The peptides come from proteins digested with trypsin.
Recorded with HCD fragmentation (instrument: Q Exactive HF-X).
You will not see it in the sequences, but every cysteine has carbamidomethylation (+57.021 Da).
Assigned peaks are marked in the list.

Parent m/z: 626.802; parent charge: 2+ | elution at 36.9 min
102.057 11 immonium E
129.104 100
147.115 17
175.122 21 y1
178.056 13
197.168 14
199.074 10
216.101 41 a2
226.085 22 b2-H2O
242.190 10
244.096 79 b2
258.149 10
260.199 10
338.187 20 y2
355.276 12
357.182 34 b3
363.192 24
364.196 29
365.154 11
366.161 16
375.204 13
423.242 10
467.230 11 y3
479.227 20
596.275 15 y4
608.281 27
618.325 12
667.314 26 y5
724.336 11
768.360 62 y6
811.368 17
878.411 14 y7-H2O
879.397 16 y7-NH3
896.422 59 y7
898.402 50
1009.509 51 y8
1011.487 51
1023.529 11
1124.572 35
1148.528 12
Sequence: NELQTAEEYR - 99%
Molecular formula: C52H81N15O21; Calculated monoisotopic mass: 1251.5731 Da; Backbone bonds with an ion: 8 of 9; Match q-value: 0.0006; Protein: ATP-dependent DNA helicase (pcrA, A0AAW9K382); Observed mass: 1251.589 Da; Order not fixed by the main ion series: N1-E2
Probably mixed in: KLISSFSDAER (2+, m/z 626.84): b2 242.190, b3 355.276, y3 375.204, y6 724.336, y7 811.368, y8 898.402, y9 1011.487, y10 1124.572